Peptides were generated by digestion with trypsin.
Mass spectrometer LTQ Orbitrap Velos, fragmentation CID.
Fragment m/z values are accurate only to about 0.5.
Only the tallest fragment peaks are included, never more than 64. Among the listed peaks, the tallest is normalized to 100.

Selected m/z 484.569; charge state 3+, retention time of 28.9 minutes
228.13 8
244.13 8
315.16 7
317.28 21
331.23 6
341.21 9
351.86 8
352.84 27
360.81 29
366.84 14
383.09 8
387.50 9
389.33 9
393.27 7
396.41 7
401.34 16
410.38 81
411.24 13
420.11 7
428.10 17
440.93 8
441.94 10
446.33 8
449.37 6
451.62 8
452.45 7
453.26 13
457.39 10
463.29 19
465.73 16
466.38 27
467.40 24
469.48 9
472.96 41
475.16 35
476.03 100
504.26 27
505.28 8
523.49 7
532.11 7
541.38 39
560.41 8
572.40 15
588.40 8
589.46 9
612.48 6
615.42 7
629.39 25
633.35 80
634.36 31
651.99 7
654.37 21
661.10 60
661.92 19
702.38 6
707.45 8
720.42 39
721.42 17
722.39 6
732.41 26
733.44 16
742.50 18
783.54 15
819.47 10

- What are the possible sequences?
  1) KDIEM[Oxidation]VSEDEKI | 99%

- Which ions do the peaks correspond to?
  - 244.13: b2
- 317.28: b5++ or y5++
- 360.81: y6++
- 366.84: b6++
- 389.33: y3
- 401.34: b7-H2O++ or y7-H2O++
- 410.38: y7++ or b7++
- 465.73: b8-H2O++
- 475.16: b8++
- 504.26: y4
- 505.28: y4 M+1
- 633.35: y5 or b5
- 651.99: b11-H2O++
- 661.10: b11++
- 702.38: y6-H2O
- 720.42: y6
- 721.42: y6 M+1
- 732.41: b6
- 733.44: b6 M+1
- 819.47: y7 or b7

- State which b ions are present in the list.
  b2, b6, b8 and b11.